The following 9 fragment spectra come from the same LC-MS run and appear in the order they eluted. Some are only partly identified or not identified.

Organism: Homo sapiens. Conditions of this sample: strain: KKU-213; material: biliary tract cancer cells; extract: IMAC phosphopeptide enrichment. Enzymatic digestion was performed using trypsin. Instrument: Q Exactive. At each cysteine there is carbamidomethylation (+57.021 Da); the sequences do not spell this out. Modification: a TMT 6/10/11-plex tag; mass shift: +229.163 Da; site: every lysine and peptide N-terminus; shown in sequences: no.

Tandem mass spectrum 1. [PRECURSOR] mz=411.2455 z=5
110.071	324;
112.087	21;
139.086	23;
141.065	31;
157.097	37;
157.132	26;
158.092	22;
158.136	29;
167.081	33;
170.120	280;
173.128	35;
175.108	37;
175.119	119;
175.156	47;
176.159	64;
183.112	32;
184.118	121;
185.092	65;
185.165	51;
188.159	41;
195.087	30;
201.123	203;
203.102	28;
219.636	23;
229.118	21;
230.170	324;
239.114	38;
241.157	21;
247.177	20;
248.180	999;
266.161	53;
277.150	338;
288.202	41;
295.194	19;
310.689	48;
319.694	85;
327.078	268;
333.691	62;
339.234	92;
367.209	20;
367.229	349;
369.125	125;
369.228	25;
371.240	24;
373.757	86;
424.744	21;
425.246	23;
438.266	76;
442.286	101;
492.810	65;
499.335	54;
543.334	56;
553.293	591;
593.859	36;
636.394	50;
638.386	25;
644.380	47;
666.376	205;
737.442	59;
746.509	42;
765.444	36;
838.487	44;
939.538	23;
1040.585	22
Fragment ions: 553.29 b3+; 367.23 b1+; 277.15 b3++; 230.17 intact tag; 110.07 imm H; 666.38 b4+; 201.12 internal VT; 184.12 b1++; 175.12 y1+; 442.29 y5++; 339.23 a1+; 373.76 y4++; 438.27 b2+; 492.81 y6++; 185.09 internal TT-H2O; 333.69 b4++; 543.33 y7++; 644.38 y9++; 746.51 y4+; 288.20 y2+; 239.11 internal TH; 175.11 internal TT-CO; 593.86 y8++; 765.44 b5+; 173.13 internal VT-CO; 183.11 internal VT-H2O; 203.10 internal TT; 638.39 a4+; 371.24 y3-H2O+; 939.54 b13++; 219.64 b2++; 158.09 y1-NH3+; 229.12 internal DI; 424.74 b6-H2O++; 112.09 imm R-NH3; 295.19 y5+++
Candidate: HADIVTTTTHKTLR [high, 99%]

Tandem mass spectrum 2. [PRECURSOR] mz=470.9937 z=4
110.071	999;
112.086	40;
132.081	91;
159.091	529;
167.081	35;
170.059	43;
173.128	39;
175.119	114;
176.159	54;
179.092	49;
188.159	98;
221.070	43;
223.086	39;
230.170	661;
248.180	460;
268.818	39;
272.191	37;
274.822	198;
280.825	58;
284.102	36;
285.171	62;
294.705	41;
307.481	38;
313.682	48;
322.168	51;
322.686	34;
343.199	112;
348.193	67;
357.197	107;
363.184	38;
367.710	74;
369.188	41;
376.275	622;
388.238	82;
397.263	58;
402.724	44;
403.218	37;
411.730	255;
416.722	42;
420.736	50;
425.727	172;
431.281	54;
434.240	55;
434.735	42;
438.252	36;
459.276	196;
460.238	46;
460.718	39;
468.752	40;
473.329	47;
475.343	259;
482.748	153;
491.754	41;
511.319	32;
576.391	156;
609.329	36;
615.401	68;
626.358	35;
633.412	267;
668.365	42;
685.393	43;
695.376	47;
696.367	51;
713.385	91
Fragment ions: 110.07 imm H; 230.17 intact tag; 376.28 y1+; 159.09 imm W; 633.41 y4+; 475.34 y2+; 425.73 b7-H3PO4++; 576.39 y3+; 482.75 b8-H3PO4++; 357.20 b6-H3PO4++; 713.39 b6-H3PO4+; 615.40 y4-H2O+; 285.17 b4-H3PO4++; 313.68 b5-H3PO4++; 112.09 imm R-NH3; 626.36 b5-H3PO4+
Candidate: RGGS[Phospho]GSHNWGTVK [fairly high, 90%] or RGGSGS[Phospho]HNWGTVK [very low, 5%]
Positional isomers that this scan does not fully resolve.

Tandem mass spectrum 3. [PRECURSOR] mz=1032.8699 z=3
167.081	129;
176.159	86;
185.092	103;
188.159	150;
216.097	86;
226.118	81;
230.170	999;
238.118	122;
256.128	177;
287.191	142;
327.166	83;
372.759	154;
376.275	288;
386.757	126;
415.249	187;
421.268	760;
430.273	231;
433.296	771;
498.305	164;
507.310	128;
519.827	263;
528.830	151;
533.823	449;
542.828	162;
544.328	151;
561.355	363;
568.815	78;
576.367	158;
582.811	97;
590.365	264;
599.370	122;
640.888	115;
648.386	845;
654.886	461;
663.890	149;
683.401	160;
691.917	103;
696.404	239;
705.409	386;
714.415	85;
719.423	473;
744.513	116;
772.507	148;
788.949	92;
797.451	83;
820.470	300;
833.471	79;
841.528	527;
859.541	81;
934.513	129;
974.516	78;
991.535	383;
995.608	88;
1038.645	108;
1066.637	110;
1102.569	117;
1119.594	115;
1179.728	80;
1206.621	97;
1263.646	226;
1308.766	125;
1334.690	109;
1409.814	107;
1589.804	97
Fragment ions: 230.17 intact tag; 648.39 y4+; 433.30 y2+; 421.27 b4-H3PO4++; 841.53 b4-H3PO4+; 719.42 y5+; 654.89 b9-H3PO4++; 533.82 b7-H3PO4++; 705.41 b10-H3PO4++; 991.54 y8+; 561.36 y3+; 820.47 y6+; 376.28 y1+; 590.37 b8-H3PO4++; 1263.65 y11+; 415.25 b2+; 256.13 internal PSA; 498.31 b6-H3PO4++; 544.33 y3-NH3+; 772.51 b3+; 287.19 b1+; 934.51 y7+; 167.08 internal PS-H2O; 386.76 b3++; 1308.77 b9-H3PO4+; 238.12 internal PSA-H2O; 1102.57 y9-NH3+; 744.51 a3+; 1119.59 y9+; 1066.64 b7-H3PO4+; 1334.69 y12+; 1409.81 b10-H3PO4+; 185.09 internal PS; 582.81 b7++; 1206.62 y10+; 1589.80 y15+; 995.61 b6-H3PO4+; 216.10 internal SQ; 797.45 b12-H3PO4++; 327.17 internal PSAA; 226.12 internal PGA; 1179.73 b8-H3PO4+; 974.52 y8-NH3+
Candidate: GQKS[Phospho]PGALETPSAAGSQGNTASQGK [high, 98%]

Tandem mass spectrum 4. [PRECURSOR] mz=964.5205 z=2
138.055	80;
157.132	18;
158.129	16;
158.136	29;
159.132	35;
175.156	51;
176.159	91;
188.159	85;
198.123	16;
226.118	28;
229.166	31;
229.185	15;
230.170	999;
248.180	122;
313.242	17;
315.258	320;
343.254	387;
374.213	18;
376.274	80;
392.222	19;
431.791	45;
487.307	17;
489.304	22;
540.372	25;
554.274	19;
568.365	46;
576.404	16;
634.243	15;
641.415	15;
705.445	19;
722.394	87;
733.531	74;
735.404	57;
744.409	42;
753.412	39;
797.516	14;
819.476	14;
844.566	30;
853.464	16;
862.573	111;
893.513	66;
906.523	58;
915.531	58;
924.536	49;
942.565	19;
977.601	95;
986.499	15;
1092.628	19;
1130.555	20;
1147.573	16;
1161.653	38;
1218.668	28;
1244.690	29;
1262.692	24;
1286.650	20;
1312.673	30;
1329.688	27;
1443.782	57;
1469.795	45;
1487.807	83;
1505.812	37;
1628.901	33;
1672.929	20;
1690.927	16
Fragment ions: 230.17 intact tag; 343.25 b1+; 315.26 a1+; 862.57 y3+; 977.60 y4+; 1487.81 y9-H3PO4+; 376.27 y1+; 733.53 y2+; 915.53 prec-H3PO4++; 568.37 b3+; 744.41 y9-H3PO4++; 1161.65 y6-H3PO4+; 844.57 y3-H2O+; 540.37 a3+; 1262.69 y7-H3PO4+; 1092.63 y5+; 853.46 b6-H3PO4+
Candidate: LPQTS[Phospho]DDEKK [medium, 70%] or LPQT[Phospho]SDDEKK [very low, 25%]
Positional isomers that this scan does not fully resolve.

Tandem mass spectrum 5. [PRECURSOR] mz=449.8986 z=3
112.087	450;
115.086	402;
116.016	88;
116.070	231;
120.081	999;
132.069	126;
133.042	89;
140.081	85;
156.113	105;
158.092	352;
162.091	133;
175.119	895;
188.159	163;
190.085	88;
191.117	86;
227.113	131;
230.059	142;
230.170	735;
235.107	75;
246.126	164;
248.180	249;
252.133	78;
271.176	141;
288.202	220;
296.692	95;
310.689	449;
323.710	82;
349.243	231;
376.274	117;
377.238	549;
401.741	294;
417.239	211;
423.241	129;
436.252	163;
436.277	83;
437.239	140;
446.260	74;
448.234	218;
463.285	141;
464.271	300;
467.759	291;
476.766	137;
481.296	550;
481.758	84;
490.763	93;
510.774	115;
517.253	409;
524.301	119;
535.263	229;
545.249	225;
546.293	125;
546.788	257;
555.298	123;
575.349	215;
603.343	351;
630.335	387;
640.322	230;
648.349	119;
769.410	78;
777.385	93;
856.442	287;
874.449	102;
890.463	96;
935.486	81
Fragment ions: 120.08 imm F; 175.12 y1+; 230.17 intact tag; 377.24 b1+; 112.09 imm R-NH3; 310.69 b3++; 517.25 y4-H3PO4+; 630.34 y5-H3PO4+; 158.09 y1-NH3+; 603.34 b3-NH3+; 464.27 b2+; 401.74 b5-H3PO4++; 349.24 a1+; 288.20 y2+; 448.23 y3+; 417.24 prec-H3PO4+++; 271.18 y2-NH3+; 437.24 y7-H3PO4++; 133.04 imm C(cam); 481.76 b6-H3PO4++; 436.28 a2+; 446.26 b2-H2O+
Candidate: FSRLS[Phospho]CLR [high, 99%]

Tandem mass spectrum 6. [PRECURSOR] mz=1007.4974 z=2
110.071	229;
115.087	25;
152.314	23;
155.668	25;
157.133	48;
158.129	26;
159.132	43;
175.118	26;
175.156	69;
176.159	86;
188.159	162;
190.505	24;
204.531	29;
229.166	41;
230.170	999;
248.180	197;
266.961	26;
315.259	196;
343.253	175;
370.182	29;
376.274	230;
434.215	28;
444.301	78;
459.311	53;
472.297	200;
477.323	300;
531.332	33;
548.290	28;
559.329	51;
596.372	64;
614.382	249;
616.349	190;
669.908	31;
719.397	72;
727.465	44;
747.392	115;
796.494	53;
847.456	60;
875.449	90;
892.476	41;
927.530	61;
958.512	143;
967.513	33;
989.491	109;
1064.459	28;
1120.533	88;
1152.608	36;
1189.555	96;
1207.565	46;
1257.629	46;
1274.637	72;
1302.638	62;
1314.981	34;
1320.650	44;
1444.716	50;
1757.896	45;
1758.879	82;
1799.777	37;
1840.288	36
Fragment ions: 230.17 intact tag; 477.32 y2+; 614.38 y3+; 376.27 y1+; 110.07 imm H; 472.30 b2+; 315.26 a1+; 616.35 b4+; 343.25 b1+; 958.51 prec-H3PO4++; 747.39 b5+; 989.49 b7+; 1189.56 b9-H3PO4+; 875.45 b6+; 1120.53 b8+; 444.30 a2+; 719.40 a5+; 596.37 y3-H2O+; 1302.64 b10-H3PO4+; 927.53 y6-H3PO4+; 847.46 a6+; 459.31 y2-H2O+; 796.49 y5-H3PO4+; 559.33 b3+; 1444.72 y11-H3PO4+; 727.47 y4+; 531.33 a3+
Candidate: LESGMQNMS[Phospho]IHTK [high, 98%]

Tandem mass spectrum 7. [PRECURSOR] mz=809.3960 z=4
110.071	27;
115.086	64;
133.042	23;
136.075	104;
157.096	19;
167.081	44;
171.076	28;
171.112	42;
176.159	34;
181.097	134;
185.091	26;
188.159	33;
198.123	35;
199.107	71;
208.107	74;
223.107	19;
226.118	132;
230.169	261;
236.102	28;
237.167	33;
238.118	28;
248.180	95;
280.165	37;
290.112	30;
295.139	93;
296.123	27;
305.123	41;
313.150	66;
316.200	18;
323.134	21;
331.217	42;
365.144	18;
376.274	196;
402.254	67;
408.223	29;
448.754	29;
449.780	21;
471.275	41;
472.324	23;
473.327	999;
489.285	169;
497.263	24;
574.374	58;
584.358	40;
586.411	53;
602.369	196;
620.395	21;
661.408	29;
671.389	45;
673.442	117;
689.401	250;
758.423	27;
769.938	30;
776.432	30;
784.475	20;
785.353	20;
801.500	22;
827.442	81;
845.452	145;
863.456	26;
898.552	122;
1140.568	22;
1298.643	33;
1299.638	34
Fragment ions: 473.33 y2+; 230.17 intact tag; 689.40 b5+; 602.37 b4+; 376.27 y1+; 489.29 b3+; 845.45 b7-H2O+; 181.10 internal PT-H2O; 226.12 internal PQ; 898.55 y6+; 673.44 y4+; 136.08 imm Y; 295.14 internal PQS-H2O; 199.11 internal PT; 402.25 b2+; 313.15 internal PQS; 574.37 a4+; 586.41 y3+; 671.39 b5-H2O+; 167.08 internal SP-H2O; 331.22 b1+; 171.11 internal PT-CO; 471.28 b3-H2O+; 584.36 b4-H2O+; 198.12 internal PQ-CO; 237.17 y2++; 776.43 b6+; 661.41 a5+; 758.42 b6-H2O+; 185.09 internal SP; 863.46 b7+; 133.04 imm C(cam); 801.50 y5+; 449.78 y6++; 784.48 y5-NH3+; 157.10 internal VG; 365.14 internal GSYG
Candidate: TASISSSPSEGT[Phospho]PTVGSYGCTPQSLPK [low, 40%] or TASISSSPSEGTPTVGSYGCT[Phospho]PQSLPK [very low, 15%] or TASISSS[Phospho]PSEGTPTVGSYGCTPQSLPK [very low, 15%] or TASISSSPSEGTPTVGS[Phospho]YGCTPQSLPK [very low, 10%] or something else [very low, 20%]
Positional isomers that this scan does not fully resolve.

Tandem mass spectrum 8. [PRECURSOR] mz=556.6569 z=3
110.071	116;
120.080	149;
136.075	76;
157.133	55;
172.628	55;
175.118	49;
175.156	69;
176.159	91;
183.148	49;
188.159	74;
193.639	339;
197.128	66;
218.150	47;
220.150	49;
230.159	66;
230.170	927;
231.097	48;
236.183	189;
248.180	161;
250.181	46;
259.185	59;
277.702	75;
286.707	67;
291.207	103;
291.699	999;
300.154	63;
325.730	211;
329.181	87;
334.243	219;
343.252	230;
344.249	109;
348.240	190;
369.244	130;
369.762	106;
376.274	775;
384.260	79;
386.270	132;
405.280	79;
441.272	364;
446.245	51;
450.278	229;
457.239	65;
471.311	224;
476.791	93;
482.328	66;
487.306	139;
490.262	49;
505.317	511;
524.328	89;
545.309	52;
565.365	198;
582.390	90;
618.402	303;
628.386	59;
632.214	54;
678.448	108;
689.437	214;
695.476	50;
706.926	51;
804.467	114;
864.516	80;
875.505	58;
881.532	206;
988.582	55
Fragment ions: 291.70 b3-H3PO4++; 230.17 intact tag; 376.27 y1+; 505.32 y2+; 441.27 b6-H3PO4++; 193.64 b1++; 618.40 y3+; 689.44 y4+; 881.53 b6-H3PO4+; 348.24 b4-H3PO4++; 487.31 y2-H2O+; 386.27 b1+; 804.47 y5+; 476.79 b7-H3PO4++; 582.39 b3-H3PO4+; 482.33 b2-NH3+; 300.15 internal LAD; 875.51 y6+; 988.58 y7+; 695.48 b4-H3PO4+; 490.26 b6++; 250.18 b2++
Candidate: RLT[Phospho]LADALEK [high, 99%]

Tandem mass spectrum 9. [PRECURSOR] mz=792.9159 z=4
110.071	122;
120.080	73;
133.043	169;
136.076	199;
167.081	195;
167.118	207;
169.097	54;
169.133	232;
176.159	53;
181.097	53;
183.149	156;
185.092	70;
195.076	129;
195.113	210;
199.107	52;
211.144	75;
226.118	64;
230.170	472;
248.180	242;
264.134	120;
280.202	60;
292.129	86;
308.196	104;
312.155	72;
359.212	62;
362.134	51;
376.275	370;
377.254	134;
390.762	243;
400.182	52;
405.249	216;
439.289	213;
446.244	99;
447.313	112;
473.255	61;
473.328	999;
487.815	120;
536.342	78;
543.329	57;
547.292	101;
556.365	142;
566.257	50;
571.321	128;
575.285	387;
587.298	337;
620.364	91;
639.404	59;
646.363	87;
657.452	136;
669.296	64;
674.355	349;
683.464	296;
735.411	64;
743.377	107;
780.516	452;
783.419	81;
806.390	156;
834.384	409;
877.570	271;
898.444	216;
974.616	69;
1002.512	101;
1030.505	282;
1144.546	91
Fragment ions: 473.33 y2+; 230.17 intact tag; 780.52 y5+; 834.38 b5+; 575.29 b3+; 376.28 y1+; 674.36 b4+; 683.46 y4+; 1030.51 b7+; 877.57 y6+; 390.76 y5++; 405.25 internal PPPL; 439.29 y6++; 195.11 internal PP; 167.12 internal PP-CO; 167.08 internal PS-H2O; 133.04 imm C(cam); 183.15 internal PL-CO; 806.39 a5+; 487.82 y7++; 308.20 internal PPL; 1002.51 a7+; 547.29 a3+; 446.24 b2+; 646.36 a4+; 536.34 y8++; 211.14 internal PL; 185.09 internal PS; 974.62 y7+; 359.21 b1+; 181.10 internal PT-H2O; 199.11 internal PT
Candidate: ESEVCPVPTNS[Phospho]PSPPPLPPPPPLPK [low, 50%] or ESEVCPVPTNSPS[Phospho]PPPLPPPPPLPK [low, 40%] or ESEVCPVPT[Phospho]NSPSPPPLPPPPPLPK [very low, 10%]
Positional isomers that this scan does not fully resolve.